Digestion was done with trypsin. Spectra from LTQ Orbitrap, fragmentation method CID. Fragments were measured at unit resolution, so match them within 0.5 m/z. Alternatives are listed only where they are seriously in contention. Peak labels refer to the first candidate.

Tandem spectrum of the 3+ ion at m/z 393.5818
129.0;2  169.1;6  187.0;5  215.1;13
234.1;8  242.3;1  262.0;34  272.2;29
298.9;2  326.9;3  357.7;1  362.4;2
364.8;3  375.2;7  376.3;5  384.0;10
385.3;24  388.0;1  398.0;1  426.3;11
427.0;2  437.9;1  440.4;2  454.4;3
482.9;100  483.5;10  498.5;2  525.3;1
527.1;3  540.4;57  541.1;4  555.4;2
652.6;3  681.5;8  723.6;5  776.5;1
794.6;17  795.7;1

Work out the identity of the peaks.
215.1 -> b2, 272.2 -> y2, 326.9 -> y6++, 385.3 -> y3, 426.3 -> y8++, 454.4 -> b9++, 482.9 -> y9++, 498.5 -> y4, 540.4 -> y10++, 555.4 -> y5, 652.6 -> y6, 681.5 -> b7, 723.6 -> y7, 794.6 -> b8, 795.7 -> b8 13C

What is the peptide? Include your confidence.
VDIKAPGIIPR - confident, 99%

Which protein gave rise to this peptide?
ATP synthase subunit alpha (atpA, A0A8G2J1Q4, Rhizobium leguminosarum), residues 129 to 139.